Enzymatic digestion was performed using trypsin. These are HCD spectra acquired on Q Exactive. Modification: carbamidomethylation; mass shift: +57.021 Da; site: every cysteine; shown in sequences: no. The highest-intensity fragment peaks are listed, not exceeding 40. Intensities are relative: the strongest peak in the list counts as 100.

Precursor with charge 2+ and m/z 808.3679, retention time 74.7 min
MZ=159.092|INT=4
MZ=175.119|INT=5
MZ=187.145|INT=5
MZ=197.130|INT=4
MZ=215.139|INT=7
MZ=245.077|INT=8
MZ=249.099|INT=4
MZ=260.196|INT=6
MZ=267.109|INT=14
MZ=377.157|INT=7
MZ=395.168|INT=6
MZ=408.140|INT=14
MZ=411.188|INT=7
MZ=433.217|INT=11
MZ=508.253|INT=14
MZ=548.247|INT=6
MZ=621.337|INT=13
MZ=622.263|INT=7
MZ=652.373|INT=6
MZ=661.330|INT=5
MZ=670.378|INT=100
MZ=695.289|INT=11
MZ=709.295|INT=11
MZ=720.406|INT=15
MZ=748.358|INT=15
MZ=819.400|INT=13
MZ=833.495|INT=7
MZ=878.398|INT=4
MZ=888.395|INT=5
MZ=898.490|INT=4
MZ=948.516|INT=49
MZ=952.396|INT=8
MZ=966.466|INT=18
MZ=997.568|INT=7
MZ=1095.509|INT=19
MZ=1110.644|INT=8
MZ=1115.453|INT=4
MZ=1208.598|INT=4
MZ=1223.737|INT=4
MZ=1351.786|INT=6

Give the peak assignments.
{"175.12": "y1+", "433.22": "y4+", "548.25": "y5+", "661.33": "y6+", "748.36": "y7+", "819.40": "y8+", "966.47": "y9+", "1095.51": "y10+", "1208.60": "y11+", "245.08": "b2+", "408.14": "b3+"}

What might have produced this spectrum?
  EDYIEFASLDGSNR, 0.99

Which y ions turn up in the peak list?
y1, y4, y5, y6, y7, y8, y9, y10 and y11.

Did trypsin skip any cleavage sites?
Zero missed sites.